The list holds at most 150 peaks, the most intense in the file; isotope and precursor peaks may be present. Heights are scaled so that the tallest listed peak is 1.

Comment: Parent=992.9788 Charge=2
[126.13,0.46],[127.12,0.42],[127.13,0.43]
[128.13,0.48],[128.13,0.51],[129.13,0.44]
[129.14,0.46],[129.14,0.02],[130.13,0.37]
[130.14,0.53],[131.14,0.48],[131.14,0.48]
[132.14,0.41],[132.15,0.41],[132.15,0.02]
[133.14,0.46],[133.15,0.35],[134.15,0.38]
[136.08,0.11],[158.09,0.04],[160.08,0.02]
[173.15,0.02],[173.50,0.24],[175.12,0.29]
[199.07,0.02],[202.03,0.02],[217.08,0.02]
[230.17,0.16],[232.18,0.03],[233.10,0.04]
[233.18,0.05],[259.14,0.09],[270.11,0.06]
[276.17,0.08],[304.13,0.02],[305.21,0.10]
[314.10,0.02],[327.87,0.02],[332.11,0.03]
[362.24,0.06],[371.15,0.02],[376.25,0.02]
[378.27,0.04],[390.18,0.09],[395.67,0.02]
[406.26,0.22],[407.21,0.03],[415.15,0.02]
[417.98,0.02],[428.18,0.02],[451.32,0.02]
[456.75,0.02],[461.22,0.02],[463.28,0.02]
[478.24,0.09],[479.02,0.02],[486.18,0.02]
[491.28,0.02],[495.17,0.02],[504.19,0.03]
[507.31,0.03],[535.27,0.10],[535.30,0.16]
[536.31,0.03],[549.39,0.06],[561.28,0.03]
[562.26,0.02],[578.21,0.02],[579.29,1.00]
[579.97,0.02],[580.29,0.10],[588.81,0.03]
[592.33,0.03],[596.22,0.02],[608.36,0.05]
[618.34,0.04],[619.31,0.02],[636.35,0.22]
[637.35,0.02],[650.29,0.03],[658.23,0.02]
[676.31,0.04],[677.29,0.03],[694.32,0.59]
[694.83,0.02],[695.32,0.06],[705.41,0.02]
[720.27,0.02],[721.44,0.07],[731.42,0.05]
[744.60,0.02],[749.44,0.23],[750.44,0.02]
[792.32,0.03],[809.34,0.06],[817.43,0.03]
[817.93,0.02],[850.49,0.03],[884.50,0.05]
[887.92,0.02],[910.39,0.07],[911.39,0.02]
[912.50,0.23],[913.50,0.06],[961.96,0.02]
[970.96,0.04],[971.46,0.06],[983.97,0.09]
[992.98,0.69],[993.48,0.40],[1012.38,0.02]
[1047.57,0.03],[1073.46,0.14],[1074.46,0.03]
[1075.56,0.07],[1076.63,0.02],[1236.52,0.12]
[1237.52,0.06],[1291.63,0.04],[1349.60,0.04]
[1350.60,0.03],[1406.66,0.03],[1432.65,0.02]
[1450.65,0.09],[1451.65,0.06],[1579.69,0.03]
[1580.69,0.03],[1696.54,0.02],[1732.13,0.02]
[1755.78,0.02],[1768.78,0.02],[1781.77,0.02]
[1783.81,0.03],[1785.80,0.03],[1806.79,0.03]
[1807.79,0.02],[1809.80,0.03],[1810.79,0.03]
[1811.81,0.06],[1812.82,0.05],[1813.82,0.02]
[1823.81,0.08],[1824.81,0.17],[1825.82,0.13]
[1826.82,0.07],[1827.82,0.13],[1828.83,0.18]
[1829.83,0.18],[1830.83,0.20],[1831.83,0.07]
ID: [TMTpro]-TETLYYTDDTAMTR
Chance of being right: 0.99
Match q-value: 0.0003
Protein match: ADP-ribosylhydrolase ARH3 (Adprs, F7FP45)
Organism: Rattus norvegicus
Peak labels:
126.13,reporter ion
127.12,reporter ion
127.13,reporter ion
128.13,reporter ion
128.13,reporter ion
129.13,reporter ion
129.14,reporter ion
129.14,reporter ion
130.13,reporter ion
130.14,reporter ion
131.14,reporter ion
131.14,reporter ion
132.14,reporter ion
132.15,reporter ion
132.15,reporter ion
133.14,reporter ion
133.15,reporter ion
134.15,reporter ion
136.08,Y immonium
158.09,y1-17
175.12,y1
199.07,int TD-18
217.08,int TD
233.10,int MT
259.14,y2-17
276.17,y2
304.13,int TAM
305.21,cleaved tag
314.10,int TDD-18
332.11,int TDD
378.27,a1
390.18,y3-17
406.26,b1
407.21,y3
428.18,int YYT
461.22,y4-17
478.24,y4
495.17,int YTDD
507.31,a2
535.30,b2
536.31,b2 13C
561.28,y5-18
562.26,y5-17
579.29,y5
580.29,y5 13C
608.36,a3
618.34,b3-18
636.35,b3
637.35,b3 13C
676.31,y6-18
677.29,y6-17
694.32,y6
695.32,y6 13C
721.44,a4
731.42,b4-18
749.44,b4
750.44,b4 13C
792.32,y7-17
809.34,y7
884.50,a5
910.39,y8
911.39,y8 13C
912.50,b5
913.50,b5 13C
983.97,precursor-18^2
992.98,precursor^2
993.48,precursor^2 13C
1047.57,a6
1073.46,y9
1074.46,y9 13C
1075.56,b6
1236.52,y10
1237.52,y10 13C
1291.63,b8
1349.60,y11
1350.60,y11 13C
1406.66,b9
1432.65,y12-18
1450.65,y12
1451.65,y12 13C
1579.69,y13
1580.69,y13 13C

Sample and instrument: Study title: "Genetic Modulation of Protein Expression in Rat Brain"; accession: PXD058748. The sample analysed here came from Rattus norvegicus. Experimental condition: material: whole brain. Protease: trypsin. Instrument = Orbitrap Fusion; fragmentation = HCD.